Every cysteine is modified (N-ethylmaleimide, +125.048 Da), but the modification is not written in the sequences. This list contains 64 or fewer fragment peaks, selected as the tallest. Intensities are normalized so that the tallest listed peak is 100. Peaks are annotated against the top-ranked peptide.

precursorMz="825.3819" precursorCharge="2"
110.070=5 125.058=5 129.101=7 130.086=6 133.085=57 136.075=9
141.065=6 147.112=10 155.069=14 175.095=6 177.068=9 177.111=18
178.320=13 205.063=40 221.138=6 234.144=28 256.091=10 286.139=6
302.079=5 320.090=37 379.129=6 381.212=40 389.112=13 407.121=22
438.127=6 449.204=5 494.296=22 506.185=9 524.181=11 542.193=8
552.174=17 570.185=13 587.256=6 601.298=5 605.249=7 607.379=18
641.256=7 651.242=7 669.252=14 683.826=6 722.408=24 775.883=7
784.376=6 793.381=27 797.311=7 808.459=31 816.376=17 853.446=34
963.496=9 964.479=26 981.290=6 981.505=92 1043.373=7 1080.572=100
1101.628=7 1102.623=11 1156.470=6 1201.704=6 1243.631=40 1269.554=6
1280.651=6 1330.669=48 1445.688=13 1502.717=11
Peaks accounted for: 147.112 is y1, 234.144 is y2, 381.212 is y3, 494.296 is y4, 607.379 is y5, 722.408 is y6, 853.446 is y7, 981.505 is y8, 1080.572 is y9, 1243.631 is y10, 1330.669 is y11, 1445.688 is y12, 1502.717 is y13, 205.063 is b2, 320.090 is b3, 407.121 is b4, 570.185 is b5, 669.252 is b6, 797.311 is b7, 1043.373 is b9, 1156.470 is b10, 1269.554 is b11, 129.101 is y1-H2O, 130.086 is y1-NH3, 963.496 is y8-H2O, 964.479 is y8-NH3, 141.065 is b2-CH4SO, 256.091 is b3-CH4SO, 302.079 is b3-H2O, 389.112 is b4-H2O, 506.185 is b5-CH4SO, 552.174 is b5-H2O, 651.242 is b6-H2O, 177.068 is a2, 379.129 is a4, 542.193 is a5, 641.256 is a6, 793.381 is p-CH4SO 2+, 816.376 is p-H2O 2+, 136.075 is imm Y
Candidates:
#1 M(+15.99)GDSYVQMDLLFSK	0.99
Modified residues: oxidation on M1
Chemical formula: C72H112N16O24S2
Calculated mass: 1648.7477 Da
Share of listed intensity explained: 76%
Bond coverage: 13 of 13
Residues whose order the peaks leave open: none

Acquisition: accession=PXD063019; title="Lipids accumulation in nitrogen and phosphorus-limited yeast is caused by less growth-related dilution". Organisms in this study: Yarrowia lipolytica and Rhodotorula toruloides. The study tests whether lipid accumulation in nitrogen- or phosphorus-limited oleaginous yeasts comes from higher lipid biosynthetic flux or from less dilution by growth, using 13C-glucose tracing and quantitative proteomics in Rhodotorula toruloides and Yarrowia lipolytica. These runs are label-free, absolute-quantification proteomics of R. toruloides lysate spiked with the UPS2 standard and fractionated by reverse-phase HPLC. Recorded for this sample: strain: IFO0880; material: cells; method: label-free data-dependent acquisition, Orbitrap Fusion Lumos. The protease here was trypsin. Fragmentation by HCD.